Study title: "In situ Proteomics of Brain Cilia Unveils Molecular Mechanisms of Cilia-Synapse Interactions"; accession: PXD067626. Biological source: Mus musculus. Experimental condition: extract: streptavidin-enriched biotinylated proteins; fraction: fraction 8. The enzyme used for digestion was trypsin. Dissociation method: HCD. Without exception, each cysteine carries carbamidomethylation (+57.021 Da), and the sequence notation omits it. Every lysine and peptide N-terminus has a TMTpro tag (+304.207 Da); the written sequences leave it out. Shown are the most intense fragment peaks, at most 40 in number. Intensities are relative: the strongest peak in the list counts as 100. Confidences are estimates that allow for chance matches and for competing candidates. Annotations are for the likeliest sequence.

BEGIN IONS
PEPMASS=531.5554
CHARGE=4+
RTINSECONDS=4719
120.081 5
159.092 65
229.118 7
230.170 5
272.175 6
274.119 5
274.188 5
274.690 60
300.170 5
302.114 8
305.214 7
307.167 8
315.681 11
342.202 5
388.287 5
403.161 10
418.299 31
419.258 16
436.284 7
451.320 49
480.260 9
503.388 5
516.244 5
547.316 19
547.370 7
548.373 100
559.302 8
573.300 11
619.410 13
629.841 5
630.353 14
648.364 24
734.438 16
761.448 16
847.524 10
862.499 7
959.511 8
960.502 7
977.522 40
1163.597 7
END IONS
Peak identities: 451.320 (y1), 548.373 (y2), 274.690 (y2 2+), 619.410 (y3), 734.438 (y4), 847.524 (y5), 419.258 (b1), 547.316 (b2), 648.364 (b3), 761.448 (b4), 862.499 (b5), 977.522 (b6), 1163.597 (b7), 630.353 (b3-H2O), 959.511 (b6-H2O), 960.502 (b6-NH3), 229.118 (int(LD)), 272.175 (int(WL-CO)), 274.119 (int(DW-CO)), 300.170 (int(WL)), 302.114 (int(DW)), 342.202 (int(LLD)), 403.161 (int(TDW)), 516.244 (int(LTDW)), 159.092 (W immonium), 305.214 (whole tag)
Possible sequences:
1. NQTLTDWLLDAPK - 0.99
Elemental formula: C84[13C]14H157N19[15N]4O28 | Mass error: +0.3 ppm | Explained intensity: 81% | Cleavages seen: 12 of 12 | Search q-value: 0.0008 | From protein: Synaptojanin-1 (Synj1, Q8CHC4) | Protein positions: 555-567 | Neutral mass: 2122.192 Da | Order taken from the database: none